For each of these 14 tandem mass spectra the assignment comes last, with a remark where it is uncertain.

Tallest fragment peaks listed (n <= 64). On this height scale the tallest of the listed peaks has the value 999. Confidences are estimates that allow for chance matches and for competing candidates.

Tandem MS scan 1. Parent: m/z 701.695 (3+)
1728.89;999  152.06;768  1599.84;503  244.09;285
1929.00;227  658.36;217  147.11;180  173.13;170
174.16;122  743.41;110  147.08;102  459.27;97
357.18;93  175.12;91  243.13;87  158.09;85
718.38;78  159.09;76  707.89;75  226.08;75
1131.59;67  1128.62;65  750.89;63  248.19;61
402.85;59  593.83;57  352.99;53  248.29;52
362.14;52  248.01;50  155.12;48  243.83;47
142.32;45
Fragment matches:
ion	m/z
y(1)	147.11
y(11) 2+	593.83
y(13) 2+	707.89
y(14) 2+	743.41
y(15)	1599.84
y(16)	1728.89
y(18)	1929.00
b(3)-H2O	244.09
b(4)-H2O	357.18
a(2)	147.08
int. IE	243.13
Best candidate: SSSIENAVESIGRN[+0.9840]NNVALK (very low, 30%); SSSIENAVESIGRNN[+0.9840]NVALK (very low, 25%); SSSIENAVESIGRNNN[+0.9840]VALK (very low, 25%)
The peaks do not settle the modification site.

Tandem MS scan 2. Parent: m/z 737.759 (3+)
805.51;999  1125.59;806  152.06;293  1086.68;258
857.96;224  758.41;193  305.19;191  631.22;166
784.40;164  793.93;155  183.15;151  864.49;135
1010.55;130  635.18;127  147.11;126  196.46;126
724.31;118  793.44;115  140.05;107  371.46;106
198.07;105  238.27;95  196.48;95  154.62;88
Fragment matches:
ion	m/z
y(5) 2+	305.19
y(7)	805.51
y(10)	1086.68
b(7)	784.40
b(9)	1010.55
b(10)	1125.59
b(15)-NH3 2+	793.44
Best candidate: NAIRVDN[+0.9840]LLDPIAPVHAILR (low, 55%); N[+0.9840]AIRVDNLLDPIAPVHAILR (very low, 30%)
The peaks do not settle the modification site.

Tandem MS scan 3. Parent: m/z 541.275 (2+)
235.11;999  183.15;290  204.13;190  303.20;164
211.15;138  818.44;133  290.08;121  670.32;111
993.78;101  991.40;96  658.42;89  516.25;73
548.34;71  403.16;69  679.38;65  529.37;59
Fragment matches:
ion	m/z
y(2)	204.13
y(3)	303.20
y(5)	529.37
y(6)	658.42
y(7)	818.44
a(2)	235.11
int. C[+57.0215]E	290.08
int. C[+57.0215]EL	403.16
int. C[+57.0215]ELL	516.25
Best candidate: DFC[+57.0215]ELLVGK via the M+1 peak (high, 99%)

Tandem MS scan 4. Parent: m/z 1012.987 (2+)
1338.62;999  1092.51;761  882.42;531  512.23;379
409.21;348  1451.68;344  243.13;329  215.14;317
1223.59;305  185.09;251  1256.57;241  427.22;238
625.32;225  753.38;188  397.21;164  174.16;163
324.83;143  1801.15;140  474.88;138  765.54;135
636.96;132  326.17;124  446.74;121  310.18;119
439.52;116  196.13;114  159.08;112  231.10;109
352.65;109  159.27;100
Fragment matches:
ion	m/z
y(2)	310.18
y(3)	397.21
y(4)	512.23
y(5)	625.32
y(6)	753.38
y(7)	882.42
y(10)	1223.59
y(11)	1338.62
b(2)	243.13
y(9)-NH3	1092.51
b(3)-H2O	326.17
b(4)-H2O	427.22
a(2)	215.14
int. TE	231.10
Best candidate: ELTTEIDNNIEQIS[+27.9949]SYK (fairly high, 85%)

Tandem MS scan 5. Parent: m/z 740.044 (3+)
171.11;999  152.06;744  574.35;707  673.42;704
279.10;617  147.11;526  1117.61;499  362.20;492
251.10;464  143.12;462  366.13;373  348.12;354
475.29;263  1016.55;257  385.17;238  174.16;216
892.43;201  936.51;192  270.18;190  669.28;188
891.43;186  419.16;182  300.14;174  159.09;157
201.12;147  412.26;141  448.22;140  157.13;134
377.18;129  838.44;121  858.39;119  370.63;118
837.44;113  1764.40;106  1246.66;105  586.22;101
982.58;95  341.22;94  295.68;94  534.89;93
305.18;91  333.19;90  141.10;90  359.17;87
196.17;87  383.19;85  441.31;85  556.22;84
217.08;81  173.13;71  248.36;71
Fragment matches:
ion	m/z
y(1)	147.11
y(3)	305.18
y(4)	362.20
y(5)	475.29
y(6)	574.35
y(7)	673.42
y(10)	1016.55
y(11)	1117.61
y(12)	1246.66
b(2)	171.11
b(3)	270.18
b(4)	341.22
b(5)	412.26
b(9)	858.39
a(2)	143.12
int. SI-CO	173.13
int. SI	201.12
int. TD	217.08
Best candidate: AVVAADEDSIETDDIVVIGGTK via the M+1 peak (high, 99%)

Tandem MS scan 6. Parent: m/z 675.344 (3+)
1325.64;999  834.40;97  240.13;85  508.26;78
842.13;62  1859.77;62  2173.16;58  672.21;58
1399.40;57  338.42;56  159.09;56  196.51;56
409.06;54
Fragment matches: no assignments
Best candidate: unassigned

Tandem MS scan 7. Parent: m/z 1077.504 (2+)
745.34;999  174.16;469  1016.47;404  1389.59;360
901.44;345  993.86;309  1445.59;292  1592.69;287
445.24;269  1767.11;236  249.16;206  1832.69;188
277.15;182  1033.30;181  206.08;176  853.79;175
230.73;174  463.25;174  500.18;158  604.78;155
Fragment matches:
ion	m/z
y(7)	745.34
y(9)	901.44
y(10)	1016.47
y(15)	1445.59
y(16)	1592.69
b(2)	277.15
b(4)	463.25
b(4)-H2O	445.24
a(2)	249.16
Best candidate: LYVSVFGGDEAN[+0.9840]GVPADSEAR (fairly high, 90%)

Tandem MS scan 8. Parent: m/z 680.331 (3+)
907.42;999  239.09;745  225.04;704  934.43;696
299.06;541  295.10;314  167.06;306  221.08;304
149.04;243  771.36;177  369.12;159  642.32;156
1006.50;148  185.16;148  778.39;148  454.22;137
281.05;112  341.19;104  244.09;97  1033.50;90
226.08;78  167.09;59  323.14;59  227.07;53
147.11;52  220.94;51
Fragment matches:
ion	m/z
y(1)	147.11
y(3)	341.19
y(6)	642.32
y(7)	771.36
y(8)	934.43
y(9)	1033.50
b(2)	323.14
b(6)	778.39
b(7)	907.42
b(7) 2+	454.22
b(8)	1006.50
a(1)	167.09
int. NE-H2O	226.08
int. NE	244.09
Best candidate: H[+57.0215]QINEVEVVYESVDGHK (low, 60%); [+57.0215]-HQINEVEVVYESVDGHK (very low, 10%)
The peaks do not settle the modification site.

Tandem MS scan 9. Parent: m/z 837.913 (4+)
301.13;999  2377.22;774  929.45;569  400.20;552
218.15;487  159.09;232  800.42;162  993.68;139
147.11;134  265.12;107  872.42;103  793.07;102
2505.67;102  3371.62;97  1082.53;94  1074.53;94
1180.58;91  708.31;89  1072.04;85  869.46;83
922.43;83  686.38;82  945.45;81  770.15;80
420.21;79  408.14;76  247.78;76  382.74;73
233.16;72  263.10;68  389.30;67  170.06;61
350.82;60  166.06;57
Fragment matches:
ion	m/z
y(1)	147.11
y(2)	218.15
y(4)	420.21
y(15) 2+	800.42
y(22)	2377.22
y(22) 3+	793.07
b(2)	301.13
b(3)	400.20
int. YED	408.14
Best candidate: YHVYEDYPIADMLHMVGLANRPILDSDAK via the M+2 peak (fairly high, 90%)

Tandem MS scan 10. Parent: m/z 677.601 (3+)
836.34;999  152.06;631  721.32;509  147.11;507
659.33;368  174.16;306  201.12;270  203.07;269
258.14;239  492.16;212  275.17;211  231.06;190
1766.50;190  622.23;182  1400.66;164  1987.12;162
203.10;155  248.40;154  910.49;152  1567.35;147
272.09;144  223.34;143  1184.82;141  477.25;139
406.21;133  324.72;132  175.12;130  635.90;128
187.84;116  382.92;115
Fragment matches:
ion	m/z
y(1)	147.11
y(2)	275.17
y(3)	406.21
y(4)	477.25
y(6)	721.32
y(7)	836.34
b(2)	203.07
b(5)	492.16
y(2)-NH3	258.14
b(3)-H2O	272.09
int. DD	231.06
Best candidate: DSSSDVEMDDLDDEAMQK via the M+1 peak (fairly high, 90%)

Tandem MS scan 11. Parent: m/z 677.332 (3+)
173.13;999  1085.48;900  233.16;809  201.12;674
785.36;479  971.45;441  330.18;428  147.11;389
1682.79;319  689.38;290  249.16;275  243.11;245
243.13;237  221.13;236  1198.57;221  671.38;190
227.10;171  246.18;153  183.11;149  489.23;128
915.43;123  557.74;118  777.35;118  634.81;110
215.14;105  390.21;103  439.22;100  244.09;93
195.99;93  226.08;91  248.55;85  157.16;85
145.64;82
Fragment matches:
ion	m/z
y(1)	147.11
y(2)	246.18
y(8)	971.45
y(9)	1085.48
y(10)	1198.57
y(13) 2+	785.36
y(14)	1682.79
y(15) 2+	915.43
b(2)	201.12
b(2)-H2O	183.11
b(3)-H2O	330.18
a(2)	173.13
int. LE-CO	215.14
int. EN-H2O	226.08
int. NQ	243.11
int. LE	243.13
int. EN	244.09
Best candidate: VTFLENQLNSDAH[+57.0215]EEVK (low, 50%); VTFLENQLNSDAHEE[+57.0215]VK (very low, 10%); VTFLENQLNSDAHE[+57.0215]EVK (very low, 10%); VTFLENQLNSD[+57.0215]AHEEVK (very low, 5%)
The peaks do not settle the modification site.

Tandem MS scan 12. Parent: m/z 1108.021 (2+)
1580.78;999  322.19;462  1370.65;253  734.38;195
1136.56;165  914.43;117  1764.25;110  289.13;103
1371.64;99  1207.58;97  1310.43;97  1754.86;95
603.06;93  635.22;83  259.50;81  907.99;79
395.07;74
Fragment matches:
ion	m/z
y(2)	322.19
y(6)	734.38
y(9)	1136.56
y(10)	1207.58
y(11)	1370.65
y(13)	1580.78
Best candidate: WFN[+0.9840]GQPIYAELC[+57.0215]PVTDFR via the M+1 peak (fairly high, 85%)

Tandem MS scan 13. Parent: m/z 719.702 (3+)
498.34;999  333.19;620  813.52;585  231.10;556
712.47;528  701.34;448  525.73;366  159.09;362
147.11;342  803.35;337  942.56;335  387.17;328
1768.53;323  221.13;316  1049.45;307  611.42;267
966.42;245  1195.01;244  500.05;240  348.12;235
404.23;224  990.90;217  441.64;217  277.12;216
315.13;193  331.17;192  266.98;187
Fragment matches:
ion	m/z
y(4)	498.34
y(5)	611.42
y(6)	712.47
y(7)	813.52
y(8)	942.56
b(7)	803.35
b(8)	966.42
b(9)-H2O	1049.45
Best candidate: RGETETEYTFETTLPLLR via the M+1 peak (fairly high, 90%)

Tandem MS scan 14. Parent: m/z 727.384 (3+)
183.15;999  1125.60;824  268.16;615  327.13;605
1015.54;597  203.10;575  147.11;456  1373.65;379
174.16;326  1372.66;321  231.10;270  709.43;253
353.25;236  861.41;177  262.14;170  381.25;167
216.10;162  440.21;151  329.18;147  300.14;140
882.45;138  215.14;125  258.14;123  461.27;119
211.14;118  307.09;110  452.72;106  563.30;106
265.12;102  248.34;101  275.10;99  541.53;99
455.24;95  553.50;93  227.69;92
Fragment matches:
ion	m/z
y(1)	147.11
y(2)	262.14
y(10)	1125.60
y(10) 2+	563.30
y(12)	1372.66
b(2)	211.14
b(3)	268.16
b(4)	381.25
b(7)	709.43
y(8)-H2O 2+	455.24
a(2)	183.15
a(4)	353.25
int. SQ	216.10
int. GIS	258.14
int. ISQ	329.18
Best candidate: PLGISQIVSC[+57.0215]PTQLHSSIDK (fairly high, 90%)

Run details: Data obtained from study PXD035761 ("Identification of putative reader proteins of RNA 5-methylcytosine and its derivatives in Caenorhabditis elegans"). The sample was obtained from Caenorhabditis elegans. Whole-worm lysate pulldown with biotinylated modified RNA baits; TCEP reduction, iodoacetamide alkylation, Lys-C/trypsin digestion, C18 desalting; nano RP-LC (50 cm EASY-Spray C18, 4 h gradient) on Q Exactive, DDA top-15 HCD; MaxQuant, iBAQ. Digestion of the proteins employed trypsin. Tandem mass spectra were obtained on Q Exactive. Charge deconvolution was applied to those fragments whose charge was readable.